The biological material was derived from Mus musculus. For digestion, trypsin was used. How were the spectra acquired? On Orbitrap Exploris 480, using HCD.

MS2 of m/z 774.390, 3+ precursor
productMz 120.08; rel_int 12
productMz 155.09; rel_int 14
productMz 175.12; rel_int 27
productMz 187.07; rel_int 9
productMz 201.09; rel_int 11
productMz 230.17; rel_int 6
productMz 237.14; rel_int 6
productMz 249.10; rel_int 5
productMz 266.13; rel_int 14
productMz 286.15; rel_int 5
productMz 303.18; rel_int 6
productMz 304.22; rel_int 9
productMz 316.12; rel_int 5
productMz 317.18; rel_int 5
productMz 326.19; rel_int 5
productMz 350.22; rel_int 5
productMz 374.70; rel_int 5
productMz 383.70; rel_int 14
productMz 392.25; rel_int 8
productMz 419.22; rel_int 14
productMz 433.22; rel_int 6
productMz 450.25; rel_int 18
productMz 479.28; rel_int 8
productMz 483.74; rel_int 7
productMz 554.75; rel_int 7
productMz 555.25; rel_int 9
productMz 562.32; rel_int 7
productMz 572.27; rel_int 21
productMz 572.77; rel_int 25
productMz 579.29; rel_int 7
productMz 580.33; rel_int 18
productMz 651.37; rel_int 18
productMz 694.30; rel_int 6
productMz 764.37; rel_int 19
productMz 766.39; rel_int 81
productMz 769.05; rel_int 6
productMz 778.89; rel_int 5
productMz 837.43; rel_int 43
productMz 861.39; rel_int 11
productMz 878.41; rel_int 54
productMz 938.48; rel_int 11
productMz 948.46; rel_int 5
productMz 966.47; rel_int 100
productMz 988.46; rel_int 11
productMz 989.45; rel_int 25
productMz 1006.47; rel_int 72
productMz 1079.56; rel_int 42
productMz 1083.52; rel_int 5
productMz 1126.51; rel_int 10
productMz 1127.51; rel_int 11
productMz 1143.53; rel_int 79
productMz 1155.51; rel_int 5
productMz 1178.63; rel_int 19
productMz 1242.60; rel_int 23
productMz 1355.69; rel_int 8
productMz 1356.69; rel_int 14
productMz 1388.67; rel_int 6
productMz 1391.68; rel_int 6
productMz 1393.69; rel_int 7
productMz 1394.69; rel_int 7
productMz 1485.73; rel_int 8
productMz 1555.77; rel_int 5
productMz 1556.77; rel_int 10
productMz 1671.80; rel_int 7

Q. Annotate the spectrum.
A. 120.08 immonium F; 175.12 y1; 187.07 internal AD; 201.09 internal AE; 237.14 internal VH; 266.13 internal HQ; 286.15 y2-NH3; 303.18 y2; 316.12 internal DAE; 350.22 internal LVH; 392.25 b1; 433.22 y3-NH3; 450.25 y3; 479.28 b2; 562.32 b3-H2O; 572.27 y9 2+; 572.77 y9 2+ isotope; 579.29 y4; 580.33 b3; 651.37 b4; 764.37 y6; 766.39 b5; 837.43 b6; 861.39 y7-NH3; 878.41 y7; 938.48 a7; 948.46 b7-H2O; 966.47 b7; 988.46 y8-H2O; 989.45 y8-NH3; 1006.47 y8; 1079.56 b8; 1126.51 y9-NH3; 1127.51 y9-NH3 isotope; 1143.53 y9; 1178.63 b9; 1242.60 y10; 1355.69 y11; 1555.77 y13

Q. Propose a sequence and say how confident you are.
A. (+304.21)-SSTADAELVHQNGQEFQR, probability 99%

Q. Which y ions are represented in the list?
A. y1, y2, y3, y4, y6, y7, y8, y9, y10, y11 and y13.

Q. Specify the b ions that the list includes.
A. b1, b2, b3, b4, b5, b6, b7, b8 and b9.

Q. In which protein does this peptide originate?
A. E3 ubiquitin-protein ligase Praja-2 (Pja2, Q80U04), residues 240 to 257.